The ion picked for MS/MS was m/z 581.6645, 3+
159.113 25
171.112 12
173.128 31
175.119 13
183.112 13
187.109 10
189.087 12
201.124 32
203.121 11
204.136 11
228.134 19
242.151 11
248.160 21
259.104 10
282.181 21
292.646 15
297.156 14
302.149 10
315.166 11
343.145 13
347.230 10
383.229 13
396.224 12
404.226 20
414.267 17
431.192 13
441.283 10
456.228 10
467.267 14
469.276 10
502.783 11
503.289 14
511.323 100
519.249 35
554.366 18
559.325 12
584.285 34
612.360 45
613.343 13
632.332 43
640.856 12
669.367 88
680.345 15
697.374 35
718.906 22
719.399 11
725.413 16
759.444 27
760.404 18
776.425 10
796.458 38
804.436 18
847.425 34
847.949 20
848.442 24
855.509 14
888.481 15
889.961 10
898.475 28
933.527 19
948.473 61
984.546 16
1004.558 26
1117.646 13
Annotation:
m/z 159.113: y3++
m/z 187.109: y2-NH3
m/z 204.136: y2
m/z 282.181: int. IAP
m/z 302.149: int. PGF
m/z 414.267: y4
m/z 431.192: int. PGFE
m/z 441.283: int. KQIA
m/z 511.323: y5
m/z 554.366: b5
m/z 612.360: y6
m/z 759.444: y7
m/z 855.509: b8
m/z 888.481: y8
m/z 984.546: b9
Matches:
- LKQIAPGFEFTPPLGK - confident, 99%
Mods: none | Formula: C84H131N19O21 | Precursor mass error: -2.9 ppm | Explained intensity: 26% | Observed mass: 1741.972 Da | Order taken from the database: L1-A5, P6-F8, G15-K16
Probable second peptide in the scan: ISVAGVTSGNVGYLAHAIHQVTK (4+), giving b2 201.124, y2 248.160, y3 347.230, y8 933.527, y9 1004.558, y10 1117.646

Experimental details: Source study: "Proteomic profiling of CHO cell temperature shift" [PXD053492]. Sample origin: Cricetulus griseus. The sample: strain: CHO-K1 (monoclonal antibody producing); material: cells; medium: SFM-II; treatment: 37 °C (no shift). Protease for the digest: trypsin. Fragmentation by HCD; spectra measured on Orbitrap Eclipse.